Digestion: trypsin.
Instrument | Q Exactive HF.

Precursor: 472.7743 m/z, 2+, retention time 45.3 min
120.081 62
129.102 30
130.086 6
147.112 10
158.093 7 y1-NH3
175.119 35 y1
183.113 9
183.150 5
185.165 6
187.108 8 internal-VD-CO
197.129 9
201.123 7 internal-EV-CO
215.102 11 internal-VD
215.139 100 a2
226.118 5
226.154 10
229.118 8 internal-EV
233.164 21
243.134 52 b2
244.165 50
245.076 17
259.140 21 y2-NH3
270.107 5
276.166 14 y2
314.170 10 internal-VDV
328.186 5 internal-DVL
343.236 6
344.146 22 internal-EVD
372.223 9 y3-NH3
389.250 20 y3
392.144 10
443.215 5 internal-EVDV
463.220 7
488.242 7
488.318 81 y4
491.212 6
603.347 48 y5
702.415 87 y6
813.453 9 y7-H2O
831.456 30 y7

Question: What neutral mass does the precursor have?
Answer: The value is 943.534 Da, the product of (m/z − 1.00728) and 2.

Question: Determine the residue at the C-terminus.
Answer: Arginine (R).

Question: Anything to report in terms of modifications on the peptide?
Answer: No, none.

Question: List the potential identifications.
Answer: LEVDVLTR
Match confidence: 99%
Also possible: none in contention

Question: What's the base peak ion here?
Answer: Ion a2 is the peak at m/z 215.139: the first 2 residues (LE), charge 1+, minus CO.

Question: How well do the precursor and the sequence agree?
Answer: Since the calculated m/z is 472.7742, the error works out to +0.2 ppm.

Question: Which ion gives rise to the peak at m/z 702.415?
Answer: The ion at m/z 702.415 is y6, corresponding to the last 6 residues (VDVLTR), charge 1+.